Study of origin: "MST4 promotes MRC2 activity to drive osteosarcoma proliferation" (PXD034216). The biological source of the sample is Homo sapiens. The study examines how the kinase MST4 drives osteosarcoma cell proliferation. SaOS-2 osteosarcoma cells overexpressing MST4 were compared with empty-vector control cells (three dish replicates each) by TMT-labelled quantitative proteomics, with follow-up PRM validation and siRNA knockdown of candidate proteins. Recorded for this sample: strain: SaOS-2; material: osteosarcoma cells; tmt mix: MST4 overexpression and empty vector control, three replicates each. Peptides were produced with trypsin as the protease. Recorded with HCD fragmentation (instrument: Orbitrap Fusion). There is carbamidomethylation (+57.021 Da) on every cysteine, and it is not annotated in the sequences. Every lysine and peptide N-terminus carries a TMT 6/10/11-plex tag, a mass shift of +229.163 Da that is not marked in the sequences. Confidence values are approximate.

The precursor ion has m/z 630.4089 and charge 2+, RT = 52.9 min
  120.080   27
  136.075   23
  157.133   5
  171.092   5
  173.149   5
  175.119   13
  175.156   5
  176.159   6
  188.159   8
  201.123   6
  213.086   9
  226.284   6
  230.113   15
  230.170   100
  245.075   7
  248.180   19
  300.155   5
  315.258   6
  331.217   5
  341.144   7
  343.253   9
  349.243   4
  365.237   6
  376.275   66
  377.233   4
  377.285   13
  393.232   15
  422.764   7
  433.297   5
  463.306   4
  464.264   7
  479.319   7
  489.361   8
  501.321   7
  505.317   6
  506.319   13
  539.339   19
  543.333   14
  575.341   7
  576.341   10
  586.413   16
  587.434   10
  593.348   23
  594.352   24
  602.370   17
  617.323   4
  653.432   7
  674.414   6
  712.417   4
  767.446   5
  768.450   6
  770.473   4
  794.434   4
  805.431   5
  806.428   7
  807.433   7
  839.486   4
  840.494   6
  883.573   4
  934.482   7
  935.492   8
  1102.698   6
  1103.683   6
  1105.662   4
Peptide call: FSPLPLK (95%)
Modified residues: only the fixed ones
Elemental formula: C56[13C]8H104N10[15N]2O13
Theoretical neutral mass: 1258.8055 Da
Bonds covered: 5 of 6
Measured neutral mass: 1258.803 Da
Annotation: 376.275 [y1] | 489.361 [y2] | 586.413 [y3] | 883.573 [y6] | 377.233 [b1] | 464.264 [b2] | 674.414 [b4] | 433.297 [y6-H2O(2+)] | 349.243 [a1] | 120.080 [Imm-F] | 230.170 [cleaved tag]